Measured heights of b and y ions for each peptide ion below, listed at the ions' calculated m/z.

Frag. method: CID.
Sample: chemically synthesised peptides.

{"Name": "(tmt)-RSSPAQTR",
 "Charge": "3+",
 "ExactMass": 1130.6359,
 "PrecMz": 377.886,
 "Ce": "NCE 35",
 "MZ": [175.119, 193.639, 202.616, 237.155, 276.167, 280.671, 286.661, 329.198, 330.177, 364.716, 386.271, 404.225, 428.746, 473.303, 475.262, 479.269, 572.315, 659.347, 728.425, 746.379],
 "rel": [0.21, 0.31, 0.15, 0.19, 0.67, 0.46, 0.50, 0.02, 0.23, 0.35, 0.10, 0.52, 1.00, 0.04, 0.44, 0.52, 0.71, 0.10, 0.04, 0.06],
 "label": ["y1", "b1^2+", "y3^2+", "b2^2+", "y2", "b3^2+", "y5^2+", "b4^2+", "y6^2+", "b5^2+", "b1", "y3", "b6^2+", "b2", "y4", "b7^2+", "y5", "y6", "b5", "y7"]}

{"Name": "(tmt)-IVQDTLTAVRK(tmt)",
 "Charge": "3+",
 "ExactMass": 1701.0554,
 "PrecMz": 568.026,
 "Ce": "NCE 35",
 "MZ": [316.226, 343.254, 351.745, 376.276, 402.269, 442.323, 458.811, 509.335, 532.377, 570.381, 631.445, 663.901, 680.411, 685.408, 702.482, 786.456, 803.530, 899.540, 1000.588, 1071.625, 1132.689],
 "rel": [0.02, 0.13, 0.02, 0.13, 0.02, 0.09, 0.02, 1.00, 0.01, 0.03, 0.12, 0.09, 0.26, 0.69, 0.01, 0.16, 0.03, 0.04, 0.01, 0.02, 0.01],
 "label": ["y3^2+", "b1", "y4^2+", "y1", "y5^2+", "b2", "y6^2+", "y7^2+", "y2", "b3", "y3", "b10^2+", "y10^2+", "b4", "y4", "b5", "y5", "b6", "b7", "b8", "y8"]}

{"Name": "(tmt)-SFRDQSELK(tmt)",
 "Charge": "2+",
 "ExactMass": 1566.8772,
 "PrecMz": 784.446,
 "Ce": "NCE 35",
 "MZ": [317.202, 376.276, 464.271, 475.748, 489.360, 540.270, 552.814, 596.812, 618.402, 620.372, 626.348, 705.434, 735.399, 833.493, 863.457, 948.520, 950.489, 1079.532, 1104.621, 1192.616, 1251.689],
 "rel": [0.03, 0.40, 0.04, 0.07, 0.61, 0.11, 0.04, 0.07, 0.10, 0.26, 0.17, 0.56, 1.00, 0.67, 0.09, 0.34, 0.07, 0.60, 0.07, 0.30, 0.04],
 "label": ["b1", "y1", "b2", "b6^2+", "y2", "b7^2+", "y7^2+", "b8^2+", "y3", "b3", "y8^2+", "y4", "b4", "y5", "b5", "y6", "b6", "b7", "y7", "b8", "y8"]}

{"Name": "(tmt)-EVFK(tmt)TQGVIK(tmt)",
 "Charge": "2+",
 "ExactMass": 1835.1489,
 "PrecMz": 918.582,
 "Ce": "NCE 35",
 "MZ": [359.213, 376.276, 458.281, 489.360, 532.331, 588.428, 596.361, 605.350, 616.411, 624.871, 645.450, 674.405, 689.945, 730.948, 739.479, 773.508, 874.556, 962.608, 1063.655, 1191.714, 1231.814, 1248.735, 1347.804, 1378.882, 1460.888, 1477.951],
 "rel": [0.24, 0.70, 0.16, 0.39, 0.06, 0.10, 0.01, 0.16, 0.11, 0.22, 0.35, 0.39, 0.24, 0.47, 0.99, 0.24, 1.00, 0.44, 0.15, 0.22, 0.22, 0.22, 0.43, 0.24, 0.73, 0.15],
 "label": ["b1", "y1", "b2", "y2", "b5^2+", "y3", "b6^2+", "b3", "y7^2+", "b7^2+", "y4", "b8^2+", "y8^2+", "b9^2+", "y9^2+", "y5", "y6", "b4", "b5", "b6", "y7", "b7", "b8", "y8", "b9", "y9"]}

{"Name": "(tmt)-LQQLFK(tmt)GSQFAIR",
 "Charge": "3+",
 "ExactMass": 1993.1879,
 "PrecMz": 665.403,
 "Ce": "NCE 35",
 "MZ": [288.203, 343.254, 359.240, 471.313, 506.309, 568.343, 599.371, 608.895, 634.367, 637.405, 641.877, 680.921, 698.419, 712.456, 721.399, 744.951, 762.448, 778.421, 818.485, 826.478, 854.003, 859.524, 910.545, 1135.678, 1282.747],
 "rel": [0.02, 0.13, 0.03, 0.10, 0.04, 0.11, 0.17, 0.37, 0.03, 0.11, 0.20, 0.11, 0.17, 0.14, 0.04, 0.42, 0.16, 0.18, 0.56, 0.61, 1.00, 0.06, 0.57, 0.04, 0.02],
 "label": ["y2", "b1", "y3", "b2", "y4", "y8^2+", "b3", "b6^2+", "y5", "b7^2+", "y9^2+", "b8^2+", "y10^2+", "b4", "y6", "b9^2+", "y11^2+", "y7", "b10^2+", "y12^2+", "b11^2+", "b5", "b12^2+", "y8", "y9"]}

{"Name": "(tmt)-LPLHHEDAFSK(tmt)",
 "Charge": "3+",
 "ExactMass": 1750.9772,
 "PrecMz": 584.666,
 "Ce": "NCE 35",
 "MZ": [343.254, 345.729, 376.276, 398.724, 414.258, 440.307, 463.308, 478.779, 531.775, 536.293, 553.391, 571.811, 600.304, 610.376, 645.346, 656.846, 681.413, 688.862, 690.450, 705.372, 796.440, 827.509, 925.483, 1062.542],
 "rel": [0.15, 0.05, 0.26, 0.01, 0.44, 0.01, 0.45, 0.51, 0.63, 1.00, 0.25, 0.88, 0.09, 0.44, 0.34, 0.02, 0.41, 0.10, 0.95, 0.14, 0.65, 0.07, 0.34, 0.02],
 "label": ["b1", "b4^2+", "y1", "y5^2+", "b5^2+", "b2", "y2", "b6^2+", "y7^2+", "b7^2+", "b3", "b8^2+", "y8^2+", "y3", "b9^2+", "y9^2+", "y4", "b10^2+", "b4", "y10^2+", "y5", "b5", "y6", "y7"]}

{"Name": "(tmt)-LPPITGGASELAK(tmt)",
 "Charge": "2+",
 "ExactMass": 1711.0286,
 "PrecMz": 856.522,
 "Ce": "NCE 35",
 "MZ": [343.254, 376.276, 447.313, 560.397, 636.872, 650.444, 685.398, 689.440, 751.492, 776.472, 847.509, 904.530, 961.552, 1062.599, 1152.646, 1175.683, 1272.736, 1336.767, 1369.789],
 "rel": [0.12, 0.04, 0.03, 0.05, 0.03, 0.02, 1.00, 0.02, 0.02, 0.03, 0.03, 0.02, 0.06, 0.07, 0.02, 0.01, 0.04, 0.02, 0.32],
 "label": ["b1", "y1", "y2", "y3", "y11^2+", "b4", "y12^2+", "y4", "b5", "y5", "y6", "y7", "y8", "y9", "b10", "y10", "y11", "b12", "y12"]}

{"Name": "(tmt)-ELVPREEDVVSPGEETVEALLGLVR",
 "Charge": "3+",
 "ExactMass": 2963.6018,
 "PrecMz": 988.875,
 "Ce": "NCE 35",
 "MZ": [359.213, 387.271, 412.763, 444.293, 472.297, 477.285, 541.806, 557.377, 571.365, 599.319, 648.854, 670.461, 693.385, 698.388, 741.498, 785.428, 790.430, 818.941, 824.519, 834.962, 870.541, 883.462, 884.496, 942.010, 947.983, 953.562, 969.609, 998.507, 1048.042, 1070.657, 1082.604, 1112.563, 1148.081, 1149.103, 1197.631, 1199.699, 1204.623, 1247.163, 1261.165, 1289.676, 1296.700, 1303.705, 1328.742, 1346.218, 1385.763, 1395.768, 1482.800, 1569.848, 1636.874, 1668.917, 1767.985, 1883.012],
 "rel": [0.07, 0.01, 0.06, 0.10, 0.10, 0.02, 0.12, 0.07, 0.23, 1.00, 0.15, 0.06, 0.03, 0.25, 0.57, 0.09, 0.04, 0.08, 0.01, 0.02, 0.28, 0.28, 0.04, 0.02, 0.19, 0.06, 0.19, 0.08, 0.11, 0.22, 0.01, 0.16, 0.21, 0.05, 0.32, 0.20, 0.16, 0.08, 0.13, 0.12, 0.06, 0.27, 0.04, 0.08, 0.11, 0.26, 0.55, 0.16, 0.01, 0.05, 0.29, 0.04],
 "label": ["b1", "y3", "b5^2+", "y4", "b2", "b6^2+", "b7^2+", "y5", "b3", "b8^2+", "b9^2+", "y6", "y13^2+", "b10^2+", "y7", "y15^2+", "b12^2+", "b13^2+", "b5", "y16^2+", "y8", "b14^2+", "y17^2+", "y18^2+", "b15^2+", "b6", "y9", "b16^2+", "b17^2+", "y10", "b7", "b18^2+", "b19^2+", "y21^2+", "b8", "y11", "b20^2+", "y23^2+", "b21^2+", "b22^2+", "b9", "y24^2+", "y12", "b23^2+", "y13", "b10", "b11", "y15", "b13", "y16", "y17", "y18"]}

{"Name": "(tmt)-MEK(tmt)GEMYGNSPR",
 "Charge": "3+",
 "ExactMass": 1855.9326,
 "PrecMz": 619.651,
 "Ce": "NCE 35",
 "MZ": [272.172, 359.204, 361.211, 424.259, 452.770, 473.247, 490.253, 505.722, 517.291, 530.268, 582.812, 664.343, 684.351, 693.331, 748.872, 749.875, 793.391, 824.372, 841.918, 953.415, 1010.436],
 "rel": [0.10, 0.07, 0.10, 0.17, 0.14, 0.07, 0.28, 0.03, 1.00, 0.24, 0.48, 0.28, 0.83, 0.38, 0.55, 0.62, 0.93, 0.41, 0.69, 0.03, 0.14],
 "label": ["y2", "y3", "b1", "b3^2+", "b4^2+", "y4", "b2", "y9^2+", "b5^2+", "y5", "b6^2+", "b7^2+", "y10^2+", "y6", "y11^2+", "b9^2+", "b10^2+", "y7", "b11^2+", "y8", "y9"]}